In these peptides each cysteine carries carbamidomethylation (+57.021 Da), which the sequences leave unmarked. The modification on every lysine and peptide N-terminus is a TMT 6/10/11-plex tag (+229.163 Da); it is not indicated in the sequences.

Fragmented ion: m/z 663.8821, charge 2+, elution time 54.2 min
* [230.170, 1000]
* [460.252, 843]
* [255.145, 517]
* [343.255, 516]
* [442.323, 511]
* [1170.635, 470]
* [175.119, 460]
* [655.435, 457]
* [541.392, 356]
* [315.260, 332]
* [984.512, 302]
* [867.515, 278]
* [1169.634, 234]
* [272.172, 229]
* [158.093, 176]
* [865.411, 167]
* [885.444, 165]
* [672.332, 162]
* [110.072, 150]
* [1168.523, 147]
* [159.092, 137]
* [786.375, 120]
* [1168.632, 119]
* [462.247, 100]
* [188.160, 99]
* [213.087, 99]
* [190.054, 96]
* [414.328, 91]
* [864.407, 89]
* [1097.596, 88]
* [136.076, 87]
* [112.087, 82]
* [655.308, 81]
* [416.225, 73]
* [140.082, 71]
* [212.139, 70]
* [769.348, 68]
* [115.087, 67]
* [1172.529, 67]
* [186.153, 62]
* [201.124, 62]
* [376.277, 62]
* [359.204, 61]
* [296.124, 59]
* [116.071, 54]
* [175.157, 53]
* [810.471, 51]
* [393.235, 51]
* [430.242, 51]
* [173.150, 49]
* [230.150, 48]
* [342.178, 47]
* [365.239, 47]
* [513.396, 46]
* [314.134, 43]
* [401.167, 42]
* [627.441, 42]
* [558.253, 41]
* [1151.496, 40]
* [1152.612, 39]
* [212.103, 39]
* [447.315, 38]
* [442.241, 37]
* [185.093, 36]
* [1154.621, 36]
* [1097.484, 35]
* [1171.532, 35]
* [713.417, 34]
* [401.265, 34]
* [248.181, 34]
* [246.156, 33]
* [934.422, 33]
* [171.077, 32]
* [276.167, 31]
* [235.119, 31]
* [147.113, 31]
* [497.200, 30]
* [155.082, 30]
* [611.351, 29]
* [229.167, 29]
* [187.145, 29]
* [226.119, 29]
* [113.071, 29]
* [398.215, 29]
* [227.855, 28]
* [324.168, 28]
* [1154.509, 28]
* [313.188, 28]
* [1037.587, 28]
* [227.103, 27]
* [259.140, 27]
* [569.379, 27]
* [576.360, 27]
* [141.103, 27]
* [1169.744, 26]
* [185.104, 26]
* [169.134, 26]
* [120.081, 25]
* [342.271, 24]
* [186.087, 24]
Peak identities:
m/z 175.119: y1 +R
m/z 272.172: y2 +P
m/z 359.204: y3 +S
m/z 460.252: y4 +T
m/z 672.332: y6 +PD
m/z 786.375: y7 +N
m/z 885.444: y8 +V
m/z 984.512: y9 +V
m/z 343.255: b1 +I
m/z 442.323: b2 +V
m/z 541.392: b3 +V
m/z 655.435: b4 +N
m/z 867.515: b6 +PD
m/z 158.093: y1-NH3
m/z 255.145: y2-NH3
m/z 342.178: y3-NH3
m/z 442.241: y4-H2O
m/z 558.253: y5-NH3
m/z 655.308: y6-NH3
m/z 769.348: y7-NH3
m/z 1037.587: b8-H2O
m/z 315.260: a1
m/z 414.328: a2
m/z 513.396: a3
m/z 627.441: a4
m/z 185.093: int SP
m/z 212.103: int NP
m/z 213.087: int PD
m/z 296.124: int PDT-H2O
m/z 313.188: int VVN
m/z 314.134: int PDT
m/z 401.167: int PDTS
m/z 112.087: imm. R-NH3
m/z 230.170: tag ion
Match: IVVNPDTSPR
Probability: 0.99
Modified residues: only the fixed ones | Molecular formula: C55[13C]4H100N15[15N]O18 | Calculated mass: 1325.7506 Da | Precursor mass error: -0.7 ppm | Bonds covered: 8 of 9 | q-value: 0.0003

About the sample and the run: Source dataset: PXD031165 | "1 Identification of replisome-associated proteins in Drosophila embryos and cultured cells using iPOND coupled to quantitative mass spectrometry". Taxon: Drosophila melanogaster. Experimental condition: extract: iPOND streptavidin pull-down of EdU-labelled nascent chromatin; multiplexed conditions: EdU pulse and thymidine chase replicates. The digestion used trypsin. MS/MS fragmentation: HCD.